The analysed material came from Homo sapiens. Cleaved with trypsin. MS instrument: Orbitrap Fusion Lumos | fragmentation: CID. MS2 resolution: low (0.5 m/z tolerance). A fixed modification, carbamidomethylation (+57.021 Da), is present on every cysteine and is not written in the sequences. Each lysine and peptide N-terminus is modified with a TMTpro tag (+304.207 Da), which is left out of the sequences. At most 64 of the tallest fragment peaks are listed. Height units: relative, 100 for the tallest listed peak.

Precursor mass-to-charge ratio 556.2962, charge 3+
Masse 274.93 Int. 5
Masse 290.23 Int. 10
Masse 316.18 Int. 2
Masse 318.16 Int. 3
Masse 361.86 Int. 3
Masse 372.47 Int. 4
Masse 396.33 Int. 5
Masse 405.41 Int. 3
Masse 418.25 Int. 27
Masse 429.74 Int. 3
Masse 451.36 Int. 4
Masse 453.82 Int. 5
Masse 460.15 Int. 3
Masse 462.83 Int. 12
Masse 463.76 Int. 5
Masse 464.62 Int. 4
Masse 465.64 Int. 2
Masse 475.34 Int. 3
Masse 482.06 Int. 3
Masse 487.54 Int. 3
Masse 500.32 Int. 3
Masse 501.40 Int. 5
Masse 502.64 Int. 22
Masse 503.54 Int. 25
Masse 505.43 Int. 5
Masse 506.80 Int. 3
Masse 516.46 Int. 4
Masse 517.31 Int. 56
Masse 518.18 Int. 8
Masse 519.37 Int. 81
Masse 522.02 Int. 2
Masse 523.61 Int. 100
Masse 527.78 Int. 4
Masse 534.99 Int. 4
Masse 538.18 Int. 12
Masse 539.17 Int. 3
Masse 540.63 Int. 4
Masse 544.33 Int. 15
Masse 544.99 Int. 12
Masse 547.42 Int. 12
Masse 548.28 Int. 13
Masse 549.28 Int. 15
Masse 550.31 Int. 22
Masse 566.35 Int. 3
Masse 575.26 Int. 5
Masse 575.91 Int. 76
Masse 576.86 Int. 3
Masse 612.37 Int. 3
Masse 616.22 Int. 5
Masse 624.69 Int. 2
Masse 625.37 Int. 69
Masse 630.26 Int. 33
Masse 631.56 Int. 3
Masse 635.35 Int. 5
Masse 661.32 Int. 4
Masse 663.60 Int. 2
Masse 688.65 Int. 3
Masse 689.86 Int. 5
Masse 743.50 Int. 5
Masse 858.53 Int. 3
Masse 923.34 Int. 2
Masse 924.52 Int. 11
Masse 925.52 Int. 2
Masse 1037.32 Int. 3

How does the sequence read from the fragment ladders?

Converting the precursor at m/z 556.2962 (3+) to neutral mass gives 1665.867 Da.

y-ion ladder, read starting at the C-terminus, from H2O plus a proton (19.018):
y2 290.23: +271.21 = tentatively D + R, order unknown
y3 418.25: +128.02 = Q
y4 517.31: +99.06 = V
y5 630.26: +112.95 = L/I
y6 743.50: +113.24 = L/I
y7 858.53: +115.03 = D
Last y -> MH+ (whole peptide): 808.34 = a gap that this step does not resolve

From the N-terminus, the b series, with one proton (1.007) as its origin:
b2 475.34: +474.33 = tentatively A + V, or G + L/I, after taking off the terminal +304.21, order unknown
b3 635.35: +160.01 = C(+57.02)
b(n) 924.52: +289.17 = tentatively C(+57.02) + E, order unknown

Between the cleavages of b 635.35 and y 858.53, by the precursor mass: 174.00 = a mass that would fit S + S

Putting the steps together: <gap 474.33>C<gap 174.00>DLLVQ<gap 271.21>. This is not a full sequence. Leu and Ile weigh the same, so both are written L.

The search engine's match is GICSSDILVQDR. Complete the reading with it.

The gap of 474.33 is [TMTpro]-GI, calculated 474.313.
The gap of 174.00 is SS, calculated 174.064.
The gap of 271.21 is DR, calculated 271.128.
Its calculated mass is 1665.868 Da, and the precursor gives 1665.867.

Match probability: 0.99
Matched peaks:
| m/z | ion |
|---|---|
| 290.23 | y2 |
| 418.25 | y3 |
| 517.31 | y4 |
| 630.26 | y5 |
| 743.50 | y6 |
| 858.53 | y7 |
| 429.74 | y7++ |
| 475.34 | b2 |
| 635.35 | b3 |
| 924.52 | b6 |
| 462.83 | b6++ |
| 519.37 | b7++ |
| 575.91 | b8++ |
| 625.37 | b9++ |
| 500.32 | y4-NH3 |
| 612.37 | y5-H2O |
| 550.31 | precursor-H2O+++ |
| 518.18 | y4 13C |
| 925.52 | b6 13C |